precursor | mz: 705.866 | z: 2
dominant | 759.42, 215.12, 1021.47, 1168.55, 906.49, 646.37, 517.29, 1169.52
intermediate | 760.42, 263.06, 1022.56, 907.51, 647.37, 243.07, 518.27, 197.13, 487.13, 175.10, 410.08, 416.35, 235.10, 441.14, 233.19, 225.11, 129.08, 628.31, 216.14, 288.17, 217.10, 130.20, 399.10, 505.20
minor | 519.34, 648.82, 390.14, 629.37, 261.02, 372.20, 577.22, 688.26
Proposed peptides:
1. EIFDFLETQLR (confidence 99%)
PTMs: none | Matched intensity: 81% | Bonds covered: 9 of 10 | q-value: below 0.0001 | From protein: ORC1/DEAH AAA+ ATPase domain-containing protein (Tery_1783, Q114N2) | Neutral mass: 1409.717 Da | Order not fixed by the main ion series: E1-I2
Peak annotations: 175.10 is y_1 | 215.12 is a_2 | 225.11 is b_2-H2O | 243.07 is b_2 | 288.17 is y_2 | 372.20 is b_3-H2O | 390.14 is b_3 | 416.35 is y_3 | 487.13 is b_4-H2O | 505.20 is b_4 | 517.29 is y_4 | 518.27 is y_4 iso1 | 628.31 is y_5-H2O | 646.37 is y_5 | 647.37 is y_5 iso1 | 759.42 is y_6 | 760.42 is y_6 iso1 | 906.49 is y_7 | 907.51 is y_7 iso1 | 1021.47 is y_8 | 1022.56 is y_8 iso1 | 1168.55 is y_9 | 1169.52 is y_9 iso1

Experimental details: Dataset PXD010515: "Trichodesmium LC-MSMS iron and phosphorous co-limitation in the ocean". This sample is of Trichodesmium erythraeum IMS101 origin. Conditions of this sample: strain: IMS101. Protein cleavage by trypsin. Acquisition was done on Orbitrap Fusion. Fragments were measured at unit resolution, so match them within 0.5 m/z.